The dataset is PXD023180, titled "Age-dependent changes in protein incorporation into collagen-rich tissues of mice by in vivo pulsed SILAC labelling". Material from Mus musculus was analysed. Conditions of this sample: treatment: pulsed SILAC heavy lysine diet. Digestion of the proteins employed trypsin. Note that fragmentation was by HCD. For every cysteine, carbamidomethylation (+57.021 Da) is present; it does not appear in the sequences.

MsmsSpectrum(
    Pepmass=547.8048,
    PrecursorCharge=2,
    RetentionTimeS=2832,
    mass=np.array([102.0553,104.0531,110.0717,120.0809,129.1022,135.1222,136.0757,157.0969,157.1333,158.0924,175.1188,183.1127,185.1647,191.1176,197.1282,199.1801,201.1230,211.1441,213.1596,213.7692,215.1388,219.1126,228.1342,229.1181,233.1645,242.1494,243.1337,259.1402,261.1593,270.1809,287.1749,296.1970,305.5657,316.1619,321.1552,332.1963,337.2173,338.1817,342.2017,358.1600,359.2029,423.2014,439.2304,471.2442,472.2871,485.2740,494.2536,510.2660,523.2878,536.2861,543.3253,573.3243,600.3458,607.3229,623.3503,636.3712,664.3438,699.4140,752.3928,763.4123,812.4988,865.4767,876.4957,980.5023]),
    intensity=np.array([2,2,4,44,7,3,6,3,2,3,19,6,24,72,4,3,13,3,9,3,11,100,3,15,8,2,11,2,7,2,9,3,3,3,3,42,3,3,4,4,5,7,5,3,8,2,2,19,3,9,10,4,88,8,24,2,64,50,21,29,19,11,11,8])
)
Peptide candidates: {"AFLVGALTM[+15.9949]R": "very high, 99%"}
Share of listed intensity explained: 76%
Bond coverage: 7 of 9
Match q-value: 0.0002
Protein match: Cartilage intermediate layer protein 2 (Cilp2, D3Z7H8)
Protein's organism: Mus musculus
Precursor neutral mass: 1093.595 Da
Residues the ladder does not order: A1-F2, T8-M9
Labelled peaks: 219.1126 b2; 600.3458 y6-CH4SO; 191.1176 a2; 664.3438 y6; 699.4140 y7-CH4SO; 120.0809 immonium F; 332.1963 b3; 763.4123 y7; 185.1647 int. LV-CO; 175.1188 y1; 812.4988 y8-CH4SO; 876.4957 y8; 215.1388 int. LT; 543.3253 y5-CH4SO; 536.2861 y4; 213.1596 int. LV; 233.1645 int. FL-CO; 472.2871 y4-CH4SO; 607.3229 y5; 129.1022 int. VG-CO; 261.1593 int. FL; 423.2014 y3; 359.2029 y3-CH4SO; 197.1282 int. LT-H2O; 157.0969 int. VG; 158.0924 y1-NH3; 228.1342 int. VGA; 104.0531 immonium M; 242.1494 int. GAL; 270.1809 int. LVG